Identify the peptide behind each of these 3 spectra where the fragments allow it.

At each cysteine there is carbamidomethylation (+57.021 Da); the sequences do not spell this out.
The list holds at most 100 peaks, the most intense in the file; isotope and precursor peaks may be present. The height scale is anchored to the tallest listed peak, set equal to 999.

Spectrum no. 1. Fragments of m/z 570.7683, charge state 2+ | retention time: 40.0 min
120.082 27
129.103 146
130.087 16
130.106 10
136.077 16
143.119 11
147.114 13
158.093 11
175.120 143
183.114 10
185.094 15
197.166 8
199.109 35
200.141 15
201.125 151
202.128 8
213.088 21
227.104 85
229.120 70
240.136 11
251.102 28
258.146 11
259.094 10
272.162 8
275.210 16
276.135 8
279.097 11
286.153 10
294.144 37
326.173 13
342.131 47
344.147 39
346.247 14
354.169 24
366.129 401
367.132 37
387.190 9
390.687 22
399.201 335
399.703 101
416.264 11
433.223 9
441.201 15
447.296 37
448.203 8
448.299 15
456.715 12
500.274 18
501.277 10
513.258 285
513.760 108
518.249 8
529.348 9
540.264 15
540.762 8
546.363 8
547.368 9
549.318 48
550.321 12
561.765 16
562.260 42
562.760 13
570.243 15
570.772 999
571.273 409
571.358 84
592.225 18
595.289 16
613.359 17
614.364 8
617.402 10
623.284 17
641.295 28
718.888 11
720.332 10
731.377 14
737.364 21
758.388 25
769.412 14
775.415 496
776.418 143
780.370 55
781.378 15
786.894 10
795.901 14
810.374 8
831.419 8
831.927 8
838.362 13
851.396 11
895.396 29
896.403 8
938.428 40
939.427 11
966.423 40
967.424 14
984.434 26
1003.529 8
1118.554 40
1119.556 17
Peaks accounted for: none made
First choice: unknown
Neutral mass: 1139.522 Da

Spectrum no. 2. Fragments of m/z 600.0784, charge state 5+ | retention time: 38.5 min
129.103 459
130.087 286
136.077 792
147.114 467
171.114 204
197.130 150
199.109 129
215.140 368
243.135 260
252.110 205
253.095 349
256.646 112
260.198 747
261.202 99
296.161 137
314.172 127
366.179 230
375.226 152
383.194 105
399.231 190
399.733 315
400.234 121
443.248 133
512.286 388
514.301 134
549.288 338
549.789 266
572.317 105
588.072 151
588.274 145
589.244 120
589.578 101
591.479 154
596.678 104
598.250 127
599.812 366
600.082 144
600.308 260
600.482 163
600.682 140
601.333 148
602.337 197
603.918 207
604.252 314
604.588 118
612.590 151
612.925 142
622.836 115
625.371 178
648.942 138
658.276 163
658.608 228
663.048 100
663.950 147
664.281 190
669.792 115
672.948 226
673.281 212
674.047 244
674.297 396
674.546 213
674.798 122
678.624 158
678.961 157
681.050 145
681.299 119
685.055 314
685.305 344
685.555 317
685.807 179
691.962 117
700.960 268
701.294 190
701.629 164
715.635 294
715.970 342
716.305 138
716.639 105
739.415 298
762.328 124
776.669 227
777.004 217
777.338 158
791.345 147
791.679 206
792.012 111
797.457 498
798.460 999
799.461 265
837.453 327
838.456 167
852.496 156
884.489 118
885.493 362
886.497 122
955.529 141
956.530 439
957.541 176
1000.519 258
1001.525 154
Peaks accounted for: 129.103 is y1-H2O | 130.087 is y1-NH3 | 136.077 is imm Y | 147.114 is y1 | 252.110 is b2 | 256.646 is y4++ | 260.198 is y2 | 261.202 is y2 iso1 | 366.179 is int IHD | 375.226 is y3 | 512.286 is y4 | 572.317 is y9++ | 596.678 is parent-NH3^5 | 600.082 is parent^5 | 622.836 is y10++ | 625.371 is y5 | 672.948 is b16+++ | 673.281 is b16+++ iso1 | 715.635 is b17+++ | 715.970 is b17+++ iso1 | 716.305 is b17+++ iso2 | 716.639 is b17+++ iso3 | 739.415 is y6 | 791.345 is b19+++ | 791.679 is b19+++ iso1 | 792.012 is b19+++ iso2 | 852.496 is y7
First choice: HNTYLQECTGQREPTYQLNIHDIK, carrying a calcium ion in place of two protons (+37.947 Da) at an undetermined site
Estimated confidence: 40%
Neutral mass: 2995.356 Da

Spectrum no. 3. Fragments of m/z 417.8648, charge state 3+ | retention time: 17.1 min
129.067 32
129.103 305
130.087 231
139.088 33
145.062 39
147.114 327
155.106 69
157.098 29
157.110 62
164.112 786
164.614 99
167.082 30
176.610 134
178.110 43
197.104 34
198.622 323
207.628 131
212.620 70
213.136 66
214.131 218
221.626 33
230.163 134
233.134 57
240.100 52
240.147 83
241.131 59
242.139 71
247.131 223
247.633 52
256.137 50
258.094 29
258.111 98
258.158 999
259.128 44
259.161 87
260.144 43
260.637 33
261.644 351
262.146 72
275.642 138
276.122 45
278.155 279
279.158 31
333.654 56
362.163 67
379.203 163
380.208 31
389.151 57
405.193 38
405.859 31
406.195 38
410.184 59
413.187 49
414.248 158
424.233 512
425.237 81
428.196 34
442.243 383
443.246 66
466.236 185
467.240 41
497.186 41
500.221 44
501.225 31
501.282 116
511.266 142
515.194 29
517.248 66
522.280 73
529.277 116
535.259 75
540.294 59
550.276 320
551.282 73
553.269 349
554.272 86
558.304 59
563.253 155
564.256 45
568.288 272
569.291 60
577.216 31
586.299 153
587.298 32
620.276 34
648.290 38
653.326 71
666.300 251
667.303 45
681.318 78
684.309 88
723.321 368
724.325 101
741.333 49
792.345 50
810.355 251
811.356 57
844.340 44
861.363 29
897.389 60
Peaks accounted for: 129.103 is y1-H2O | 130.087 is y1-NH3 | 145.062 is int SG | 147.114 is y1 | 178.110 is b3++ | 212.620 is b4-H2O++ | 221.626 is b4++ | 230.163 is a2 | 240.100 is int S[-18.0106]ST-H2O | 240.147 is b2-H2O | 241.131 is b2-NH3 | 256.137 is b5-H2O++ | 258.094 is int GMS[-18.0106] | 258.111 is int S[-18.0106]ST | 258.158 is b2 | 259.128 is y5-H2O++ | 259.161 is b2 iso1 | 260.144 is y2-H2O | 278.155 is y2 | 279.158 is y2 iso1 | 333.654 is y6++ | 362.163 is y7++ | 379.203 is y3 | 380.208 is y3 iso1 | 389.151 is int MS[-18.0106]ST | 414.248 is a4 | 424.233 is b4-H2O | 425.237 is b4-H2O iso1 | 428.196 is b9-H2O++ | 442.243 is b4 | 443.246 is b4 iso1 | 466.236 is y4 | 467.240 is y4 iso1 | 501.282 is a5 | 511.266 is b5-H2O | 517.248 is y5-H2O | 529.277 is b5 | 535.259 is y5 | 558.304 is a6 | 568.288 is b6-H2O | 569.291 is b6-H2O iso1 | 586.299 is b6 | 587.298 is b6 iso1 | 648.290 is y6-H2O | 666.300 is y6 | 667.303 is y6 iso1 | 723.321 is y7 | 724.325 is y7 iso1 | 792.345 is y8-H2O | 810.355 is y8 | 811.356 is y8 iso1 | 897.389 is y9
First choice: RTPSSGMS[-18.0106]STMK
Estimated confidence: 55%
Lower-ranked matches: RTPSS[-18.0106]GMSSTMK, probability 25%
Neutral mass: 1250.573 Da

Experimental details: The protease here was trypsin. Acquisition details: instrument Orbitrap Exploris 480, fragmentation HCD.